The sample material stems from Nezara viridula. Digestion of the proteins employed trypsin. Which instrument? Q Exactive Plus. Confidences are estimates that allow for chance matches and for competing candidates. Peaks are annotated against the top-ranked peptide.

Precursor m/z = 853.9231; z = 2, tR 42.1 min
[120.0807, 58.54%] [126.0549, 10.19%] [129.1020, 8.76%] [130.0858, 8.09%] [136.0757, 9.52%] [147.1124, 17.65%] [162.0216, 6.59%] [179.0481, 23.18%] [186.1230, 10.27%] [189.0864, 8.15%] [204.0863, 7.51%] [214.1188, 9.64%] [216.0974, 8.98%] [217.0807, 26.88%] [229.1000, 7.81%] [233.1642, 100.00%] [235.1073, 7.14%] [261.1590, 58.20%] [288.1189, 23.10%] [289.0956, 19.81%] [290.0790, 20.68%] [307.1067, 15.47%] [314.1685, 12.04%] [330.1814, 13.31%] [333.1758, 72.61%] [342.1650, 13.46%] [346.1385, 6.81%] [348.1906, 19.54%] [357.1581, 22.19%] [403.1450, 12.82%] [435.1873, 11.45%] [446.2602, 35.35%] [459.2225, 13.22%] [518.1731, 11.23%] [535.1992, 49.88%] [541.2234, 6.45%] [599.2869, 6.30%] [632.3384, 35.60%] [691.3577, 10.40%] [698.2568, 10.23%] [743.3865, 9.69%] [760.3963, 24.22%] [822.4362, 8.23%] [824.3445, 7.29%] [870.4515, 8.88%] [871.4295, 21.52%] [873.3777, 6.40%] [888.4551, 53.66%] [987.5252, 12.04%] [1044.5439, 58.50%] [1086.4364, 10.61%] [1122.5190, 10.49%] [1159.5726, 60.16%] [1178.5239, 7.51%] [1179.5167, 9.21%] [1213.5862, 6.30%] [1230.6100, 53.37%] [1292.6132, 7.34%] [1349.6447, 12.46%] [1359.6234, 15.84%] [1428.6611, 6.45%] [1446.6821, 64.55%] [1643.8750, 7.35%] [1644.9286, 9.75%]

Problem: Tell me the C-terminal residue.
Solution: Lysine, written K.

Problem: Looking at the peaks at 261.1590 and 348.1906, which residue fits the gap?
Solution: The gap comes to 87.0316. The residue that fits is serine (S), residue mass 87.0320.

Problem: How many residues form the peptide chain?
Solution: 15 residues.

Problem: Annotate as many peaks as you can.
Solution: 147.1124 [y1 +K]; 333.1758 [y3 +GE]; 446.2602 [y4 +I]; 632.3384 [y5 +W]; 760.3963 [y6 +Q]; 888.4551 [y7 +Q]; 987.5252 [y8 +V]; 1044.5439 [y9 +G]; 1159.5726 [y10 +D]; 1230.6100 [y11 +A]; 1446.6821 [y13 +SE]; 261.1590 [b2 +LF]; 348.1906 [b3 +S]; 129.1020 [y1-H2O]; 130.0858 [y1-NH3]; 870.4515 [y7-H2O]; 871.4295 [y7-NH3]; 1213.5862 [y11-NH3]; 1428.6611 [y13-H2O]; 330.1814 [b3-H2O]; 459.2225 [b4-H2O]; 233.1642 [a2]; 189.0864 [SE-CO internal]; 217.0807 [SE internal]; 235.1073 [FS internal]; 288.1189 [SEA internal]; 403.1450 [SEAD internal]; 435.1873 [FSEA internal]; 120.0807 [F immonium]

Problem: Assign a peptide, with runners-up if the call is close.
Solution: LFSEADGVQQWIGEK (prob. 99%)

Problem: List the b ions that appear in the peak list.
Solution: b2 and b3.

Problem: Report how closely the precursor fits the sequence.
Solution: The calculated m/z is 853.9229, so the error is +0.3 ppm.

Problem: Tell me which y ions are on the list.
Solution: y1, y3, y4, y5, y6, y7, y8, y9, y10, y11 and y13.